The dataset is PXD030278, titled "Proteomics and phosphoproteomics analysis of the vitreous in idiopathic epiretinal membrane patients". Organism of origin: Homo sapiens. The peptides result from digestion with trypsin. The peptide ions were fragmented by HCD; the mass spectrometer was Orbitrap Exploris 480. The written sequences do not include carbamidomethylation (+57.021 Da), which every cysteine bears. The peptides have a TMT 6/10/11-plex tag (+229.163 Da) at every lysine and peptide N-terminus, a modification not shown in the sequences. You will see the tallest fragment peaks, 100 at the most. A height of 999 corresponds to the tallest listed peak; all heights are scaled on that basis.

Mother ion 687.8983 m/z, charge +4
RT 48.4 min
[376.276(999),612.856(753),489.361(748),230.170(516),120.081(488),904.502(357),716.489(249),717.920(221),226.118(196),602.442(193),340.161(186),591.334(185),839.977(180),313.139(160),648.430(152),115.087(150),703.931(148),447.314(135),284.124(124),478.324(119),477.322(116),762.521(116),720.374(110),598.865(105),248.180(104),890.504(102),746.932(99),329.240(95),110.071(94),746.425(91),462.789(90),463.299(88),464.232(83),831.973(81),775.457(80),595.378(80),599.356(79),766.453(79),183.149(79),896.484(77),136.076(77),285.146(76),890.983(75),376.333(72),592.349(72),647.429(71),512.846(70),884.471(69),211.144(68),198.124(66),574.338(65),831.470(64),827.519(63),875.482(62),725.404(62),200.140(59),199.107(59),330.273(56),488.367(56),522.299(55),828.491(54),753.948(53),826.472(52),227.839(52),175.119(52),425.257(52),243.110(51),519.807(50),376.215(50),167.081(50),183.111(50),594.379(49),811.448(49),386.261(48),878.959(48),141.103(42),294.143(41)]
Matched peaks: y_1 376.276; y_2 489.361; y_3 602.442; y_4 716.489; b_1 329.240; b_3 591.334; b_4 720.374; b_6^2 612.856; b_9^2 775.457; b_10^2 839.977; b_11^2 904.502; y_5-17 827.519; y_6-17^2 462.789; y_11-18^2 753.948; b_9-18^2 766.453; b_10-17^2 831.470; int PQ-28 198.124; int PQ 226.118; int QN 243.110; int PQN 340.161; immonium F 120.081; whole tag 230.170; b_10-17^2+i 831.973
Assignment: VFDEFKP[Oxidation]LVEEPQNLIK
How sure: possible, 60%
Other contenders: none
Precursor neutral mass: 2747.564 Da